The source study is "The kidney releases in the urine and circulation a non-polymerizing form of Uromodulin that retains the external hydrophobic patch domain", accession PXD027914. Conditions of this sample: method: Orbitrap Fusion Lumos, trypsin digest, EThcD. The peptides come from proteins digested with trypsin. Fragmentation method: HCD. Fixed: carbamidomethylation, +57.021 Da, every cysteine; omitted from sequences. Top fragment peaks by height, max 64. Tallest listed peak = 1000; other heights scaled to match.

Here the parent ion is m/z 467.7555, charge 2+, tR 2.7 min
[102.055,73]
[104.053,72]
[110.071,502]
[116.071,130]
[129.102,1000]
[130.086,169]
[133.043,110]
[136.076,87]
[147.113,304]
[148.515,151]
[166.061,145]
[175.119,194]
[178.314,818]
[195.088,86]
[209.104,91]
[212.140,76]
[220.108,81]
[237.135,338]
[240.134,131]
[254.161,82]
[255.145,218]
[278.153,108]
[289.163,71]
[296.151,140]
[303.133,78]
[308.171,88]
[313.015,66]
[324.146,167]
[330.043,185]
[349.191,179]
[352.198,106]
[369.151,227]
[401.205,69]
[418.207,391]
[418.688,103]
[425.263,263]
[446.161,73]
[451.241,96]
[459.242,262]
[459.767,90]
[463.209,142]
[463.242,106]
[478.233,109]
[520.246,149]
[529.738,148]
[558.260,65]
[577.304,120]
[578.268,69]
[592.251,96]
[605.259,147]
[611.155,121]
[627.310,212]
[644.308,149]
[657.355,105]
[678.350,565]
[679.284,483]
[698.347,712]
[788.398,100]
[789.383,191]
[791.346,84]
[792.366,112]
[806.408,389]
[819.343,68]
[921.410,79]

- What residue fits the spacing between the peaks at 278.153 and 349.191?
  For a gap of 71.038, the match is alanine (A), with residue mass 71.037.

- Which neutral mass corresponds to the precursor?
  933.496 Da. Working: subtract the proton mass 1.00728 from the m/z, then multiply by 2.

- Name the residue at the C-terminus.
  K = lysine.

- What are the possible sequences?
  KQTVEAMK (confidence 0.99)

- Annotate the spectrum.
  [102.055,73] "immonium E"
[104.053,72] "immonium M"
[110.071,502] "unknown"
[116.071,130] "unknown"
[129.102,1000] "y1-H2O+"
[130.086,169] "y1-NH3+"
[133.043,110] "unknown"
[136.076,87] "unknown"
[147.113,304] "y1+"
[148.515,151] "unknown"
[166.061,145] "unknown"
[175.119,194] "unknown"
[178.314,818] "unknown"
[195.088,86] "unknown"
[209.104,91] "unknown"
[212.140,76] "unknown"
[220.108,81] "unknown"
[237.135,338] "unknown"
[240.134,131] "b2-NH3+"
[254.161,82] "unknown"
[255.145,218] "unknown"
[278.153,108] "y2+"
[289.163,71] "unknown"
[296.151,140] "unknown"
[303.133,78] "unknown"
[308.171,88] "unknown"
[313.015,66] "unknown"
[324.146,167] "unknown"
[330.043,185] "unknown"
[349.191,179] "y3+"
[352.198,106] "unknown"
[369.151,227] "unknown"
[401.205,69] "internal-TVEA"
[418.207,391] "unknown"
[418.688,103] "unknown"
[425.263,263] "unknown"
[446.161,73] "unknown"
[451.241,96] "unknown"
[459.242,262] "parent-NH3++"
[459.767,90] "unknown"
[463.209,142] "unknown"
[463.242,106] "unknown"
[478.233,109] "y4+"
[520.246,149] "unknown"
[529.738,148] "unknown"
[558.260,65] "unknown"
[577.304,120] "y5+"
[578.268,69] "unknown"
[592.251,96] "unknown"
[605.259,147] "unknown"
[611.155,121] "unknown"
[627.310,212] "unknown"
[644.308,149] "unknown"
[657.355,105] "b6+"
[678.350,565] "y6+"
[679.284,483] "unknown"
[698.347,712] "unknown"
[788.398,100] "b7+"
[789.383,191] "y7-NH3+"
[791.346,84] "unknown"
[792.366,112] "unknown"
[806.408,389] "y7+"
[819.343,68] "unknown"
[921.410,79] "unknown"

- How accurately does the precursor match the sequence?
  Against the calculated m/z of 467.7550, the error is +1.2 ppm.

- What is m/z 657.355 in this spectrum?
  Identity of m/z 657.355: b6+ - the first 6 residues (KQTVEA), charge 1+.

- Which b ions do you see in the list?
  b6 and b7.

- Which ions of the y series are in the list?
  y1, y2, y3, y4, y5, y6 and y7.